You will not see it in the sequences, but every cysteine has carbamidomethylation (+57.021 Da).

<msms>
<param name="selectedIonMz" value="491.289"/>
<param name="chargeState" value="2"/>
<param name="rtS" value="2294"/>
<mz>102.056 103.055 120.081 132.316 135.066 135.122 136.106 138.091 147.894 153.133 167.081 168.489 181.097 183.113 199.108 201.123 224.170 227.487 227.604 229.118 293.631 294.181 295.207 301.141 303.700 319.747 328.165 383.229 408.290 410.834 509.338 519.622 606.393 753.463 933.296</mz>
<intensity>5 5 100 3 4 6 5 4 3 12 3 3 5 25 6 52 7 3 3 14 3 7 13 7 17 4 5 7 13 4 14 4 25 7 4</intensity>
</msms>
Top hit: EVFPTLAAK(+6)
Confidence: 0.99
Alternative assignments: none
Modifications: a heavy SILAC label on K9
Bonds covered: 7 of 8
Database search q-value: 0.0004
Source protein: Programmed cell death 6-interacting protein (Pdcd6ip, Q9WU78)
Residues: 240-248
Order not shown by the fragments: E1-V2
What each peak is:
- a1, 102.056
- F immonium, 120.081
- y1-H2O, 135.122
- y1-NH3, 136.106
- y1, 153.133
- internal PT-H2O, 181.097
- internal PT, 199.108
- a2, 201.123
- y2, 224.170
- b2, 229.118
- y3, 295.207
- y6(2+), 303.700
- internal PTLA, 383.229
- y4, 408.290
- y5, 509.338
- y6, 606.393
- y7, 753.463

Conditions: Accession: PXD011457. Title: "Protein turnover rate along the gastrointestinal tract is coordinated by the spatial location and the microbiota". Source species: Mus musculus. The sample: treatment: germ-free. The protease here was trypsin. The data were collected using HCD fragmentation.